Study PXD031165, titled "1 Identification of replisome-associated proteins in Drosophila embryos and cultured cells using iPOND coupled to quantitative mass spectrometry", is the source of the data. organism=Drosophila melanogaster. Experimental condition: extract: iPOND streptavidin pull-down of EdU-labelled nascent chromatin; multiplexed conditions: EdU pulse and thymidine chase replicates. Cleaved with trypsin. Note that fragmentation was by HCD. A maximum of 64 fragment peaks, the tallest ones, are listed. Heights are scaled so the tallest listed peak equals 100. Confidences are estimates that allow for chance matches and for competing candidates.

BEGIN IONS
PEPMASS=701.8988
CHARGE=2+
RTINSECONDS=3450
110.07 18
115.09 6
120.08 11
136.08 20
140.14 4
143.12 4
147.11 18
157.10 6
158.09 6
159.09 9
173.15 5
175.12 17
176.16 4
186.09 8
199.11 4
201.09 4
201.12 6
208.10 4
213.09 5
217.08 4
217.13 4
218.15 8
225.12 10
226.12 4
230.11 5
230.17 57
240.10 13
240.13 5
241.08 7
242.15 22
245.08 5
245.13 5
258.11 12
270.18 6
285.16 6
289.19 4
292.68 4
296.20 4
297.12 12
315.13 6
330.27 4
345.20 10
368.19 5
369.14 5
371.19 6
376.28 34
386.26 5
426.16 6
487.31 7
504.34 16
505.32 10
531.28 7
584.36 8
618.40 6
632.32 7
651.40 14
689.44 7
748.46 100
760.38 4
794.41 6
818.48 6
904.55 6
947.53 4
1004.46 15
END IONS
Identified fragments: 120.08 = imm. F, 225.12 = b(2)-NH3, 230.17 = whole tag, 242.15 = b(2), 285.16 = internal QGV, 297.12 = internal EQG-H2O, 315.13 = internal EQG, 371.19 = b(3), 376.28 = y(1), 487.31 = y(2)-NH3, 504.34 = y(2), 651.40 = y(3), 748.46 = y(4), 904.55 = y(6)
Rank 1: LQEQGVPFQK[TMT6plex]
ID confidence: very high, 99%
Chemical formula: C61[13C]4H104N15[15N]O18 | Calculated monoisotopic mass: 1401.7819 Da | Error: +0.8 ppm | Matched intensity: 47% | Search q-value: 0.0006 | Order taken from the database: L1-Q2, G5-V6